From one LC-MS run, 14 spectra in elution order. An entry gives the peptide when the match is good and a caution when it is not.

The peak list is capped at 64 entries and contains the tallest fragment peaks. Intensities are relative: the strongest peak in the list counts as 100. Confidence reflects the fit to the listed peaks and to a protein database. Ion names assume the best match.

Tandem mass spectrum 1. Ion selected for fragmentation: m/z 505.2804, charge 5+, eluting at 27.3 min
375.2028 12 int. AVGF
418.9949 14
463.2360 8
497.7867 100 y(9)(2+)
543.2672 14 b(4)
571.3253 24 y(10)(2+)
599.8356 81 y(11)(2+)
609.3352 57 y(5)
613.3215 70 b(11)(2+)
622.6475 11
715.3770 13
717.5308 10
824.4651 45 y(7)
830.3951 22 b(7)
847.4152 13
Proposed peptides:
* DIK[+57.0215]EATDKPVAVGFGISKPEHVK - doubtful, 15%
* [+57.0215]-DIKEATDKPVAVGFGISKPEHVK - doubtful, 15%
* something unlisted - leaning, 70%

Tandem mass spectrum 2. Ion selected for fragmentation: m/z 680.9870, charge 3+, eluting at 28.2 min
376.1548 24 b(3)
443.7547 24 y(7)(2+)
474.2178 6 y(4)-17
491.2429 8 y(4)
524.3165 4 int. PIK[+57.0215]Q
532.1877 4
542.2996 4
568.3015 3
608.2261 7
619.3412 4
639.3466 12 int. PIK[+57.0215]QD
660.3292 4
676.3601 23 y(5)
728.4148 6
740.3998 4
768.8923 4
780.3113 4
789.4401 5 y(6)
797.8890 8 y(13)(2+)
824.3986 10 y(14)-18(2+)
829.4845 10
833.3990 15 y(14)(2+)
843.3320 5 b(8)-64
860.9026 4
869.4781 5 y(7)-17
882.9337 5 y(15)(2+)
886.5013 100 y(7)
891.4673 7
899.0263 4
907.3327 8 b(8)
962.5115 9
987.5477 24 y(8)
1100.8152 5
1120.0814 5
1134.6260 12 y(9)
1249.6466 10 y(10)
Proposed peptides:
* M[+15.9949]EVATDEDFTPIK[+57.0215]QDTK - leaning, 70%
* something unlisted - doubtful, 30%

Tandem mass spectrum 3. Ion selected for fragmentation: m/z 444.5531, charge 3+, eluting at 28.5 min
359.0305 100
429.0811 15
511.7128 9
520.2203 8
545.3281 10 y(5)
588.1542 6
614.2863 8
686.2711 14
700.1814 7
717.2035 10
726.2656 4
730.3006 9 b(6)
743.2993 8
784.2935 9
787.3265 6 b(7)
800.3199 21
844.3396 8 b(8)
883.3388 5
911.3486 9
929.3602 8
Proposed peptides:
* LVYTNDGGEIVK, carrying an aluminium ion in place of three protons (+23.958 Da) at an undetermined site - tentative, 40%
* something unlisted - tentative, 60%

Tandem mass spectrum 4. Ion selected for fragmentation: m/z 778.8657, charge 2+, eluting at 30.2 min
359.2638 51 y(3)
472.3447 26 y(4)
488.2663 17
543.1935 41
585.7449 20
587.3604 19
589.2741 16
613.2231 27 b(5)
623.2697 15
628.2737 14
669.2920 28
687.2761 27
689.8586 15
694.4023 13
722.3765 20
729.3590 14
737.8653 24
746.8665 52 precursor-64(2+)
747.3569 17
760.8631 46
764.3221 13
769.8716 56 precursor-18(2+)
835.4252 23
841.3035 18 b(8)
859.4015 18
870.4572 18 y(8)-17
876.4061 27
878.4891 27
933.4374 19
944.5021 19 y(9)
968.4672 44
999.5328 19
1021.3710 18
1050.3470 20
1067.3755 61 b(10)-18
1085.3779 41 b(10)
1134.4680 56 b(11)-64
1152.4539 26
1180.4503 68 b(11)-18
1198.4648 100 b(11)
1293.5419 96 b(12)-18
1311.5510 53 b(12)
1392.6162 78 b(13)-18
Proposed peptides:
* ALQEM[+15.9949]GNGEDLLVK with an aluminium ion in place of three protons (+23.958 Da); the site is not settled - doubtful, 35%
* something unlisted - leaning, 65%

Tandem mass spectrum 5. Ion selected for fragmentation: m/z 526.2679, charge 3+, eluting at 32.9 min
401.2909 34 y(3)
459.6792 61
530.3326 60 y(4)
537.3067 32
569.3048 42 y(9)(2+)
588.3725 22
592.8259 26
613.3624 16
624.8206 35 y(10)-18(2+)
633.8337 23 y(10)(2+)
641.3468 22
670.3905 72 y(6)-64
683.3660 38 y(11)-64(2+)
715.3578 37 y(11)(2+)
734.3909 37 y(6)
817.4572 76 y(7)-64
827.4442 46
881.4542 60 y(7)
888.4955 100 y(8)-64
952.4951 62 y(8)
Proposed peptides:
* FYEK[+57.0215]AFGM[+15.9949]ELLR - leaning, 70%
* something unlisted - doubtful, 30%

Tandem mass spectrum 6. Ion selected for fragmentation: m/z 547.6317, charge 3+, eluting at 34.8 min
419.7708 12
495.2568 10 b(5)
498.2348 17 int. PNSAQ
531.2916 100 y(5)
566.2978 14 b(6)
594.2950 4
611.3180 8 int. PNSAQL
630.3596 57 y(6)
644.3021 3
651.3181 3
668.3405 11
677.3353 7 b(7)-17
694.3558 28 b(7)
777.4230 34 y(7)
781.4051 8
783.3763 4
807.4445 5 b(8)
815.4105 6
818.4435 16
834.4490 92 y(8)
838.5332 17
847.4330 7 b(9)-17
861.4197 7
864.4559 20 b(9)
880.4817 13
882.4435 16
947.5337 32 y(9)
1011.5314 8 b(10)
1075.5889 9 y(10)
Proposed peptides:
* PVPNSAQLGFVGEVAR - fairly confident, 90%

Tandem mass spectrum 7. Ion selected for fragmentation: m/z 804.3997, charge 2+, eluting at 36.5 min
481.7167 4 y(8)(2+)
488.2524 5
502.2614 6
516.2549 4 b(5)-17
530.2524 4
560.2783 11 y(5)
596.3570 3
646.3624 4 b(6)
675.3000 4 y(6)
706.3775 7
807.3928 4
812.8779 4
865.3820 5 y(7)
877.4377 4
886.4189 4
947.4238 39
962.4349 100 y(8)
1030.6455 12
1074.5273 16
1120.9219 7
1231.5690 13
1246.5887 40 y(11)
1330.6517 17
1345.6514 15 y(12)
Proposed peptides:
* VYVGNLPW[+3.9949]DVDNGR - tentative, 40%
* something unlisted - tentative, 60%

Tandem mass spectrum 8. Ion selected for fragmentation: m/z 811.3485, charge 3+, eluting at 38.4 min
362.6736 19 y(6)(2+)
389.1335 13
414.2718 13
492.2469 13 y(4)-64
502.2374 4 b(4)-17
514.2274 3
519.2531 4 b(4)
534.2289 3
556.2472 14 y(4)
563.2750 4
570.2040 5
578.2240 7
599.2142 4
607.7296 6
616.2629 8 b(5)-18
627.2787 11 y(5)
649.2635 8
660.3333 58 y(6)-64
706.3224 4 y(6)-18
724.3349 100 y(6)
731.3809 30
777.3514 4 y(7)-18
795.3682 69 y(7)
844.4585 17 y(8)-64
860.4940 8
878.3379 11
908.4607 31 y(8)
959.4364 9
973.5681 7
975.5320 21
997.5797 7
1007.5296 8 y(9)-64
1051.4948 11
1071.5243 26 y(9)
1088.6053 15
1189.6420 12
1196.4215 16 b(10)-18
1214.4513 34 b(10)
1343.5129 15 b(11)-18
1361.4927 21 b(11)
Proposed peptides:
* QYNLDNM[+31.9898]MDGFYIAPAFM[+15.9949]DK - doubtful, 20%
* QYNLDNMM[+31.9898]DGFYIAPAFM[+15.9949]DK - doubtful, 20%
* something unlisted - tentative, 60%

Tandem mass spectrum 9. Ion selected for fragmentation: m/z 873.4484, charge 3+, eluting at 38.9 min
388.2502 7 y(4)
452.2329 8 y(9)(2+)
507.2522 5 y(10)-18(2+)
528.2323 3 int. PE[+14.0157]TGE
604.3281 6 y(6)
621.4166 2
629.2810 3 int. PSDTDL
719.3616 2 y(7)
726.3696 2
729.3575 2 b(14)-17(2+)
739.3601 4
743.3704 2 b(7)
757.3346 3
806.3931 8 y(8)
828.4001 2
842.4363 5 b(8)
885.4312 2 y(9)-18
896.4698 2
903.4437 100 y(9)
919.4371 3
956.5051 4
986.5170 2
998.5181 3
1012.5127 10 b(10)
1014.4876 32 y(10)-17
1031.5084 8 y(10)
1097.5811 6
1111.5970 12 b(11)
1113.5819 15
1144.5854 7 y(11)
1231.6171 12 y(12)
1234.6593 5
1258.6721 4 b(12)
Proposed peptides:
* SKPE[+14.0157]TGEVIGVFESLQPSDTDLGAK - doubtful, 35%
* SKPETGE[+14.0157]VIGVFESLQPSDTDLGAK - doubtful, 30%
* SK[+14.0157]PETGEVIGVFESLQPSDTDLGAK - doubtful, 15%
* SKPETGEVIGVFE[+14.0157]SLQPSDTDLGAK - doubtful, 5%
* something unlisted - doubtful, 15%

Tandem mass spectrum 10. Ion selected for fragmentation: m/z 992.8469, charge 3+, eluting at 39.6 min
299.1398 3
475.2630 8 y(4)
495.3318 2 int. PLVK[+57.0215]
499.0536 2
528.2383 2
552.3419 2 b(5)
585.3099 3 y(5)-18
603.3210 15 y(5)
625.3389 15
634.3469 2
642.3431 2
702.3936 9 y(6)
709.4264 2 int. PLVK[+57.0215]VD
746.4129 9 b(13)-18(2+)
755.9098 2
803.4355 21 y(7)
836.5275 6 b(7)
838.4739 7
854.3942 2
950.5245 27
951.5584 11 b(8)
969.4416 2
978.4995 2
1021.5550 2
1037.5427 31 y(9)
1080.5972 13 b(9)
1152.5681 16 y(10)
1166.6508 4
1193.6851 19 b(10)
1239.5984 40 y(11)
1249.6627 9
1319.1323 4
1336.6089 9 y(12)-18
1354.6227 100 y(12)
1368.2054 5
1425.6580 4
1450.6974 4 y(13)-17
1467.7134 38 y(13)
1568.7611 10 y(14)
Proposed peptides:
* IEPLVK[+57.0215]VDEISQTIDSDSFTVQNSVR - leaning, 70%
* something unlisted - doubtful, 30%

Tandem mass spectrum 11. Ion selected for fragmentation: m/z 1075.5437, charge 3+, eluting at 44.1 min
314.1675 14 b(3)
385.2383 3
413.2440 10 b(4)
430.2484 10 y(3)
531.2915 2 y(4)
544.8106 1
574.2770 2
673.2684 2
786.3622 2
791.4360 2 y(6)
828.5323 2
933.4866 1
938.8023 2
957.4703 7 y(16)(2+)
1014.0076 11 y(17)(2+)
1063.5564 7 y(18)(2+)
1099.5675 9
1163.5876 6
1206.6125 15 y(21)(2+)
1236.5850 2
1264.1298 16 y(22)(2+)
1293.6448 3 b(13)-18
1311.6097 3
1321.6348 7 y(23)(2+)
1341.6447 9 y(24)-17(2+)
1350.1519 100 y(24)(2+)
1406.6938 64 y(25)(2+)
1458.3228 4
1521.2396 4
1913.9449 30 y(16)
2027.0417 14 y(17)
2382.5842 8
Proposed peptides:
* LAEVIGDDSQAVIC[+57.0215]ATGFR[+14.0157]PGFDIFTPWK - doubtful, 25%
* LAEVIGDDSQAVIC[+57.0215]ATGFRPGFD[+14.0157]IFTPWK - doubtful, 10%
* something unlisted - leaning, 65%

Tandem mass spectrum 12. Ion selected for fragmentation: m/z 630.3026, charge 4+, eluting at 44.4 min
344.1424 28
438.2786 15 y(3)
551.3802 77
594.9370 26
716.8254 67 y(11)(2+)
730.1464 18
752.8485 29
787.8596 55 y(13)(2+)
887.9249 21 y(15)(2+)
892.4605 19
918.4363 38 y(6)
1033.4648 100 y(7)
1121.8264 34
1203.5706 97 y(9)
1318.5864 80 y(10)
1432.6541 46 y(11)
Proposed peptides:
* GIDDIMVSLAANDGIDW[+31.9898]FDYKK - tentative, 40%
* something unlisted - tentative, 60%

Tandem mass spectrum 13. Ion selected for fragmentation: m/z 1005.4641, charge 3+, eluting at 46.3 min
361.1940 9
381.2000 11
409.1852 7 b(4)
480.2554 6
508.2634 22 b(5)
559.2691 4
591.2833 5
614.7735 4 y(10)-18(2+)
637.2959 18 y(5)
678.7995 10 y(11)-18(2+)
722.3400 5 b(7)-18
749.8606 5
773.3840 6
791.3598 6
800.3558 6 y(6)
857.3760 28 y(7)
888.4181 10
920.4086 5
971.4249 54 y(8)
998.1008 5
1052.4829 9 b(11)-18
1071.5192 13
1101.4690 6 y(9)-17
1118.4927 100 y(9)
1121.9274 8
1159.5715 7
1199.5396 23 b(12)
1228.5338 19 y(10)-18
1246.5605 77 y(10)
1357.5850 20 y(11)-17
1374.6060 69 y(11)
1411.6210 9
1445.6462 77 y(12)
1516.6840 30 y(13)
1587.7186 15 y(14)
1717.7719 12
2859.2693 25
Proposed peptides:
* GFGFVTMSTAAEVEAAAQQFNGYEFEGR - fairly confident, 90%

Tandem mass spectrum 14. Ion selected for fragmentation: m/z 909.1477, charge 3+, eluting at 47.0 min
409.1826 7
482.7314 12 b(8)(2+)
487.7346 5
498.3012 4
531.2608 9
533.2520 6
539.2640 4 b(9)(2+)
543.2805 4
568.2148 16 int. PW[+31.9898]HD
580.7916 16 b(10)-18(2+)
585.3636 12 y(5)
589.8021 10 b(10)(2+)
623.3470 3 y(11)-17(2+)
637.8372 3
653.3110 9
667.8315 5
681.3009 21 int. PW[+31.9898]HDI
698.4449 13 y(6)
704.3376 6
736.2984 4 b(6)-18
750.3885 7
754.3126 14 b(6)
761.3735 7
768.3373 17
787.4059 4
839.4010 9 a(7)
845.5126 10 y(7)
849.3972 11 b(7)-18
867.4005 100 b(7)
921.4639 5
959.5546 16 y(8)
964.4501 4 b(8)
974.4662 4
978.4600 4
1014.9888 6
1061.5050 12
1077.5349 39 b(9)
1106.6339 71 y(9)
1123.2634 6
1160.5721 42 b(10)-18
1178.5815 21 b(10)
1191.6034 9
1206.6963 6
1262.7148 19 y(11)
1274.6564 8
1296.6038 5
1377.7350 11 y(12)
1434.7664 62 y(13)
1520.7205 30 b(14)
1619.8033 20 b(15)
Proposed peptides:
* VSPW[+31.9898]HDIPLTLGDGVFNFIVEIPK - leaning, 80%
* something unlisted - doubtful, 20%

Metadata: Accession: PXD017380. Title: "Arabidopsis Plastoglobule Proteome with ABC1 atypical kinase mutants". Sampled organism(s): Arabidopsis thaliana. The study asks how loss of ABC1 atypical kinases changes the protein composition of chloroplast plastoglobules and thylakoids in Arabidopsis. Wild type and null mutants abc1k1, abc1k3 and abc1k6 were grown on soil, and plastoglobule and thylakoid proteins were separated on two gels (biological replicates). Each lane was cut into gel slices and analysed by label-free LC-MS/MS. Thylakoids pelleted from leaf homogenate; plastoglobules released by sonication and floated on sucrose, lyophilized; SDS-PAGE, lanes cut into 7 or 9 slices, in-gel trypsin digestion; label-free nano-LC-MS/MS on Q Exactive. Conditions of this sample: strain: Col-0; time: 2.5 weeks growth; medium: soil, 16 hour photoperiod. Digestion protease: trypsin. Mass spectrometer: Q Exactive.